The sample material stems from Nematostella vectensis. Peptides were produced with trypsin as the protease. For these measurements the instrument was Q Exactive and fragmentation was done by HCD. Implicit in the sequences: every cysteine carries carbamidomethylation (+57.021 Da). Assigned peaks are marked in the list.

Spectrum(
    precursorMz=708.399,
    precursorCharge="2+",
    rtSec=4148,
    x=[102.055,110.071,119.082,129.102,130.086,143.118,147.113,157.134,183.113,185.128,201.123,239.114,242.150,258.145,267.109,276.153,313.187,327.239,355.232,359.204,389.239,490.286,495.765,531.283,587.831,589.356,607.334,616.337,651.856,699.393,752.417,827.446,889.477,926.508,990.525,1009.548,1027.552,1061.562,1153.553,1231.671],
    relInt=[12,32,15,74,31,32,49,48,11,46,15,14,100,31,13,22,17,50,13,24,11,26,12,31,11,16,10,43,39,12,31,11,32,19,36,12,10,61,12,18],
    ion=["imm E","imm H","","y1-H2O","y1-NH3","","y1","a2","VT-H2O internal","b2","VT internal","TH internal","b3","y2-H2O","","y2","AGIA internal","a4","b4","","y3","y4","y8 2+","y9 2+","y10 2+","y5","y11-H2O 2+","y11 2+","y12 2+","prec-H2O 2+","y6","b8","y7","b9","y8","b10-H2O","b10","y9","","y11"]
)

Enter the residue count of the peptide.
13 amino acid residues.

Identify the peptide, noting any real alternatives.
LAGIATHYVTLEK - 0.99

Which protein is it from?
3-hydroxyisobutyryl-CoA hydrolase, mitochondrial (NEMVEDRAFT_v1g158887, A7RHZ5), residues 209 to 221.

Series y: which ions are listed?
y1, y2, y3, y4, y5, y6, y7, y8, y9, y10, y11 and y12.

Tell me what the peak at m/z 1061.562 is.
Peak at m/z 1061.562, assigned y9: the last 9 residues (ATHYVTLEK), charge 1+.